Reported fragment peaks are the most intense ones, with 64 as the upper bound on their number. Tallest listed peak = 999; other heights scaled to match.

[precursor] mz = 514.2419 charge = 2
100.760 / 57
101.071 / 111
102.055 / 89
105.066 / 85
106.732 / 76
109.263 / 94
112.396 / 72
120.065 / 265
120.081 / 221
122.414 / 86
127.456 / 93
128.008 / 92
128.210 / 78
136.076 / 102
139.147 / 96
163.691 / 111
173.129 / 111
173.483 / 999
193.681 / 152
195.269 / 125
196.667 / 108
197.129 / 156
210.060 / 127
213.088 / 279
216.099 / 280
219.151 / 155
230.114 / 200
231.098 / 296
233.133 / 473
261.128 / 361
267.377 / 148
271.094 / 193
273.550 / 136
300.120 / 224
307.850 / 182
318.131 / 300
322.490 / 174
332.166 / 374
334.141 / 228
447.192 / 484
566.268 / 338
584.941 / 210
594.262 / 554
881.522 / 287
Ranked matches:
  M(+15.99)LADFVSQT 99%
PTMs: oxidation on M1
Theoretical neutral mass: 1026.4692 Da
Error: +0.0 ppm
Backbone bonds with an ion: 5 of 8
Protein: Rac GTPase-activating protein 1 (RACGAP1, Q9H0H5)
Residues: 350-358
Protein's organism: Homo sapiens
Measured neutral mass: 1026.469 Da
Fragment assignments: 120.065 (y1), 261.128 (b2), 332.166 (b3), 447.192 (b4), 594.262 (b5), 102.055 (y1-H2O), 230.114 (y2-H2O), 231.098 (y2-NH3), 318.131 (y3-NH3), 197.129 (b2-CH4SO), 233.133 (a2), 566.268 (a5), 334.141 (int. ADF), 101.071 (imm(Q)), 120.081 (imm(F))

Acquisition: The sample analysed here came from Homo sapiens. Conditions of this sample: run type: fraction series; strain: SK-N-MC expressing HLA-A*02:01; material: cells; health: Ewing sarcoma; treatment: untreated; extract: HLA class I peptides (bb7.2 immunoprecipitation); fraction: 9. The peptides went into the measurement without being digested by a protease. Measured on Orbitrap Fusion.